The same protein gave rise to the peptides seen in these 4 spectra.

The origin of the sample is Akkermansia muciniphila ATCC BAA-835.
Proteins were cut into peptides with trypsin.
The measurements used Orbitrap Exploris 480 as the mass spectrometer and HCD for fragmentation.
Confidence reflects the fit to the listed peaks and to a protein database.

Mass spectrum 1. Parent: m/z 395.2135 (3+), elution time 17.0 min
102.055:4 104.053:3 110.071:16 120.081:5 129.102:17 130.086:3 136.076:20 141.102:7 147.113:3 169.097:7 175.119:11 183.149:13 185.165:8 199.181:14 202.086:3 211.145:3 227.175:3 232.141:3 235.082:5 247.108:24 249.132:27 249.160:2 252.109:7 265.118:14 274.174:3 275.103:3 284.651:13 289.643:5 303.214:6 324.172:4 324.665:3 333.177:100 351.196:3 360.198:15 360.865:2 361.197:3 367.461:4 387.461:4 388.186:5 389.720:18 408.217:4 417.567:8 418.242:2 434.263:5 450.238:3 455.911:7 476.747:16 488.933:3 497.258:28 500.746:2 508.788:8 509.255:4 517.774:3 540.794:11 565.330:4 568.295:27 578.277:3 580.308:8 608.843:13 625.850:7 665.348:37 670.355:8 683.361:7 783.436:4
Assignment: EYLLPAHQGR (prob. 99%)
Peaks accounted for: {"a(1)": 102.055, "imm. H": 110.071, "imm. Y": 136.076, "internal-PA-CO": 141.102, "internal-PA": 169.097, "y(1)": 175.119, "internal-LP-CO": 183.149, "internal-LL-CO": 199.181, "internal-LP": 211.145, "internal-LL": 227.175, "y(2)": 232.141, "y(4) 2+": 249.132, "a(2)": 265.118, "b(2)-H2O": 275.103, "y(5) 2+": 284.651, "y(6)-NH3 2+": 324.665, "y(6) 2+": 333.177, "y(3)": 360.198, "b(3)-H2O": 388.186, "y(7) 2+": 389.720, "b(8) 2+": 476.747, "y(4)": 497.258, "y(5)": 568.295, "y(6)": 665.348}

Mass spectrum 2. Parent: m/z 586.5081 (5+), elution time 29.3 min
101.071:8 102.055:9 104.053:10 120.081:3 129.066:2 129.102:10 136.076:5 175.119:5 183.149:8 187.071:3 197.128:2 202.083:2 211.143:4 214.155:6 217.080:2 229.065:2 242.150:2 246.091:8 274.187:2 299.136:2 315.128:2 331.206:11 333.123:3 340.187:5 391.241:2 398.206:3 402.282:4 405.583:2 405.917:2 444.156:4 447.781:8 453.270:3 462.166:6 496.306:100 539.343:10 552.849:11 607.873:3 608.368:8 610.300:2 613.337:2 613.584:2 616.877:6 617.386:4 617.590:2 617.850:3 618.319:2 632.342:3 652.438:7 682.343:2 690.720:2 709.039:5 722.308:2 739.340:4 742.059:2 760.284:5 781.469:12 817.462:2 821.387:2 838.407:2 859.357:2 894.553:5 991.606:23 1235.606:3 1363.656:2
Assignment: MNSEPSNVVKFYNGEQIPLELHKVR (prob. 99%)
Peaks accounted for: {"imm. Q": 101.071, "imm. E": 102.055, "imm. M": 104.053, "imm. F": 120.081, "imm. Y": 136.076, "y(1)": 175.119, "internal-IP-CO": 183.149, "internal-GE": 187.071, "internal-NS": 202.083, "internal-IP": 211.143, "internal-QI-CO": 214.155, "internal-SE": 217.080, "b(2)-NH3": 229.065, "internal-QI": 242.150, "b(2)": 246.091, "y(2)": 274.187, "internal-PSN": 299.136, "internal-GEQ": 315.128, "y(8) 3+": 331.206, "b(3)": 333.123, "internal-PLE": 340.187, "y(6) 2+": 391.241, "internal-PSNV": 398.206, "y(3)": 402.282, "b(4)-H2O": 444.156, "y(7) 2+": 447.781, "internal-IPLE": 453.270, "b(4)": 462.166, "y(8) 2+": 496.306, "y(4)": 539.343, "y(9) 2+": 552.849, "y(10)-H2O 2+": 607.873, "y(10)-NH3 2+": 608.368, "y(10) 2+": 616.877, "y(17) 3+": 690.720, "y(6)": 781.469, "b(8)": 859.357, "y(7)": 894.553, "y(8)": 991.606}

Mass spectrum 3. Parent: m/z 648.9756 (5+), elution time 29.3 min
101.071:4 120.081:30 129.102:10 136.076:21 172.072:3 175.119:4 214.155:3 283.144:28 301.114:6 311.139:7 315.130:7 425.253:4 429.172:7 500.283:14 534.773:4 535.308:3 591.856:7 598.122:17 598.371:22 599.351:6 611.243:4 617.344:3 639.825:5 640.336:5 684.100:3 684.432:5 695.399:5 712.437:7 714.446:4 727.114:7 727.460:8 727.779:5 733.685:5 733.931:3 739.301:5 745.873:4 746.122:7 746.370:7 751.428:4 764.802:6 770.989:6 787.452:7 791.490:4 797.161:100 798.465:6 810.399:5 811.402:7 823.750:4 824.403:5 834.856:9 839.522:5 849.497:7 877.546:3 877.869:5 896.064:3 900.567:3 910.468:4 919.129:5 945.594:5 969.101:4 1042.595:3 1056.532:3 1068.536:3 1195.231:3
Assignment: FYNGEQIPLELHKVRVVQKLHLVPVER (prob. 99%)
Peaks accounted for: {"imm. Q": 101.071, "imm. F": 120.081, "imm. Y": 136.076, "internal-NG": 172.072, "y(1)": 175.119, "a(2)": 283.144, "internal-NGE": 301.114, "b(2)": 311.139, "internal-GEQ": 315.130, "y(7) 2+": 425.253, "internal-NGEQ": 429.172, "y(4)": 500.283, "y(5)": 599.351, "b(5)": 611.243, "y(17) 3+": 684.100, "y(17) 3+ M+1": 684.432, "y(6)-NH3": 695.399, "y(6)": 712.437, "y(18) 3+": 727.114, "b(6)": 739.301, "y(19) 3+": 764.802, "y(20) 3+": 797.161, "y(21) 3+": 834.856, "y(7)": 849.497, "y(22) 3+": 877.546, "y(15) 2+": 900.567, "y(16) 2+": 969.101, "y(20) 2+": 1195.231}

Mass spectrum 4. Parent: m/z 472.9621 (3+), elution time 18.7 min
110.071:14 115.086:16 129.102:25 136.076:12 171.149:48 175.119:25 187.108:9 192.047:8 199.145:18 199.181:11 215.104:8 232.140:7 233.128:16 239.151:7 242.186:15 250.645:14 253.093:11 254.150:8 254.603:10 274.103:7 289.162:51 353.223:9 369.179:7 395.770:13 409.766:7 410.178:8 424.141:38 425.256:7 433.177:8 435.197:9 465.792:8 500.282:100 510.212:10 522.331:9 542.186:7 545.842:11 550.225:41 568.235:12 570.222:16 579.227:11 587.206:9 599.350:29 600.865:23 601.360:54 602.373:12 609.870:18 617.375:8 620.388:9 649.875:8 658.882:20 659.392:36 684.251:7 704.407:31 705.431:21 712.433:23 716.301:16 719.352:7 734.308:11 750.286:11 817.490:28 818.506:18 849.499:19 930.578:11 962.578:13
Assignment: VVQKLHLVPVER (prob. 99%)
Peaks accounted for: {"imm. H": 110.071, "a(2)": 171.149, "y(1)": 175.119, "b(2)": 199.145, "internal-KL": 242.186, "y(4) 2+": 250.645, "b(6) 2+": 353.223, "b(7) 2+": 409.766, "y(7) 2+": 425.256, "y(4)": 500.282, "y(9) 2+": 545.842, "y(5)": 599.350, "y(10)-H2O 2+": 600.865, "y(10)-NH3 2+": 601.360, "y(10) 2+": 609.870, "b(6)": 705.431, "y(6)": 712.433, "y(7)": 849.499, "y(8)": 962.578}
Probable second peptide in the scan: VDGTLLLSADKKR (3+), giving b(2) 215.104, y(5) 617.375, y(6) 704.407, y(7) 817.490, y(8) 930.578

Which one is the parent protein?
Tryptophanase (Amuc_1995, B2UP35).

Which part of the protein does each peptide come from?
MNSEPSNVVKFYNGEQIPLELHKVR (1-25), FYNGEQIPLELHKVRVVQKLHLVPVER (11-37), VVQKLHLVPVER (26-37), EYLLPAHQGR (105-114).

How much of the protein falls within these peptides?
47/487 residues (10%).